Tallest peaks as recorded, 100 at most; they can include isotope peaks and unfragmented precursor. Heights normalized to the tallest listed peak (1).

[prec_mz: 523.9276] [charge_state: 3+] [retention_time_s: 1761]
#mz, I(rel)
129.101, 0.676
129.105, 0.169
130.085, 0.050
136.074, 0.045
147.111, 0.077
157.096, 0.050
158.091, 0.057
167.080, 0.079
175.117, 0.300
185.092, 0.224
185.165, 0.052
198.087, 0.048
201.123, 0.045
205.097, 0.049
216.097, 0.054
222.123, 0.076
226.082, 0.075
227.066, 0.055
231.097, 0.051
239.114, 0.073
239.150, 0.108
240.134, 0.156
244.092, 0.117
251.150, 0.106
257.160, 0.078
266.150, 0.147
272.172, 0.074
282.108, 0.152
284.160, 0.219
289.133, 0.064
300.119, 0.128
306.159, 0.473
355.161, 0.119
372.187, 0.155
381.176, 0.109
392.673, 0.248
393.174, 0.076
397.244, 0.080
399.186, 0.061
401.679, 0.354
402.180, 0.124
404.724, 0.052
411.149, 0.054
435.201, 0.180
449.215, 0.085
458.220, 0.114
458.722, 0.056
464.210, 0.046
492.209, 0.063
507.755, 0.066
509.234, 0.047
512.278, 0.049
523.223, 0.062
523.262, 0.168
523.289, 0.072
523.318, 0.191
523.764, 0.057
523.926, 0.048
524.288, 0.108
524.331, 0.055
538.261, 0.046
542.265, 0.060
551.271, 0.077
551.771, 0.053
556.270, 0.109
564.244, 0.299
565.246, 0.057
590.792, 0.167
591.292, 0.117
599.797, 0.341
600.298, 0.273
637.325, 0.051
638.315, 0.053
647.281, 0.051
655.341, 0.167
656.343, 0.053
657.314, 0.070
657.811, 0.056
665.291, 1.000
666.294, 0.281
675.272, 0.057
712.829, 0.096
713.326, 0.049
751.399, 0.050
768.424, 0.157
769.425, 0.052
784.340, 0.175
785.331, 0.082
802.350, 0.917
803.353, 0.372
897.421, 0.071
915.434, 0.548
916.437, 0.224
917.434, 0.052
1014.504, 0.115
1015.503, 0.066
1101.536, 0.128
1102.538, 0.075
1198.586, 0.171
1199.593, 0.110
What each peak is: y(1) +R = 175.117, y(2) +M = 306.159, y(3) +E = 435.201, y(4) +E = 564.244, y(5) +T = 665.291, y(6) +H = 802.350, y(6)^2 = 401.679, y(7) +L = 915.434, y(7)^2 = 458.220, y(8) +V = 1014.504, y(8)^2 = 507.755, y(9) +S = 1101.536, y(9)^2 = 551.271, y(10) +P = 1198.586, y(10)^2 = 599.797, y(11)^2 +D = 657.314, b(2) +KQ = 257.160, b(3) +D = 372.187, b(5) +PS = 556.270, b(6) +V = 655.341, b(7) +L = 768.424, y(1)-NH3 = 158.091, y(2)-NH3 = 289.133, y(5)-H2O = 647.281, y(6)-H2O = 784.340, y(6)-H2O^2 = 392.673, y(7)-H2O = 897.421, y(7)-H2O^2 = 449.215, y(9)-H2O^2 = 542.265, y(10)-H2O^2 = 590.792, y(12)-NH3^2 = 712.829, b(2)-H2O = 239.150, b(2)-NH3 = 240.134, b(3)-NH3 = 355.161, b(5)-H2O = 538.261, b(6)-H2O = 637.325, b(6)-NH3 = 638.315, b(7)-NH3 = 751.399, p^3 = 523.926, internal-PS-CO = 157.096, internal-PS-H2O = 167.080, internal-PS = 185.092, internal-QD-CO = 216.097, internal-TE = 231.097, internal-HT = 239.114, internal-QD = 244.092, internal-LH = 251.150, internal-PSV-H2O = 266.150, internal-DPS-H2O = 282.108, internal-PSV = 284.160, internal-DPS = 300.119, internal-PSVL = 397.244, internal-DPSV = 399.186, y(6)-H2O^2 isotope = 393.174, y(6)^2 isotope = 402.180, y(7)^2 isotope = 458.722, y(9)^2 isotope = 551.771, y(4) isotope = 565.246, y(10)-H2O^2 isotope = 591.292, y(10)^2 isotope = 600.298, b(6) isotope = 656.343, y(11)^2 isotope = 657.811, y(5) isotope = 666.294, y(12)-NH3^2 isotope = 713.326, b(7) isotope = 769.425, y(6) isotope = 803.353, y(7) isotope = 916.437, y(7) 2nd isotope = 917.434, y(8) isotope = 1015.503, y(9) isotope = 1102.538, y(10) isotope = 1199.593
Leading candidate: KQDPSVLHTEEMR
Estimated probability: 99%
Modifications: none
Molecular formula: C65H108N20O23S
Theoretical neutral mass: 1568.7617 Da
Precursor mass error: -0.5 ppm
Intensity explained: 80%
Bonds covered: 11 of 12
Observed mass: 1568.761 Da

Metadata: Derived from Homo sapiens. Experimental condition: clinical group: histologically normal; time: fetal; material: liver; extract: basic reversed-phase peptide fractionation; method: basic reversed-phase fractionation, LTQ Orbitrap Elite; fraction: 06. Fragmentation was done with HCD.